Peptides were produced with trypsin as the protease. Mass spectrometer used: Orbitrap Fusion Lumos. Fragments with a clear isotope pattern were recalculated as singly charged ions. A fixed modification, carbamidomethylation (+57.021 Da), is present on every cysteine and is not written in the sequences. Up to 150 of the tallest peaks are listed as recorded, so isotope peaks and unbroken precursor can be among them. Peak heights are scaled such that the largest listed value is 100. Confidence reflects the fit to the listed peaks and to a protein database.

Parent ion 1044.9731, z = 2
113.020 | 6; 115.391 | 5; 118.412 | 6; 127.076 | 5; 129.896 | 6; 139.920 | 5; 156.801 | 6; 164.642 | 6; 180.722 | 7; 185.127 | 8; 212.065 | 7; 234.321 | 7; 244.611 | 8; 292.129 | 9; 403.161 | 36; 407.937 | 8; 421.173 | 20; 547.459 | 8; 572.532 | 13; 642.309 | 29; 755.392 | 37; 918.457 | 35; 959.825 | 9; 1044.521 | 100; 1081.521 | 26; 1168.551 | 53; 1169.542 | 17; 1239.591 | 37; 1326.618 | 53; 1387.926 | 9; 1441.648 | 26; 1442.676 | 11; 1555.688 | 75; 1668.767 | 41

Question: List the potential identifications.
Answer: EYQLNDSASYYLNDLDR[Label:13C(6)15N(4)] (99%)

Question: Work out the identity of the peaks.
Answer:
y1 +R[Label:13C(6)15N(4)]: 185.127
y5: 642.309
y6 +L: 755.392
y7 +Y: 918.457
y8 +Y: 1081.521
y9 +S: 1168.551
y10 +A: 1239.591
y11 +S: 1326.618
y12 +D: 1441.648
y13 +N: 1555.688
y14 +L: 1668.767
b3 +EYQ: 421.173
b3-H2O: 403.161
internal YQ: 292.129

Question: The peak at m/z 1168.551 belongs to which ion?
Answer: What appears at m/z 1168.551 is y9, namely the last 9 residues (SYYLNDLDR), charge 1+.

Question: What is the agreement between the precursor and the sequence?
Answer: The error is +0.2 ppm relative to the theoretical m/z of 1044.9729.

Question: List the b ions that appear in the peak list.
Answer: b3.

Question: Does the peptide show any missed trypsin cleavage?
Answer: Missed cleavages: none.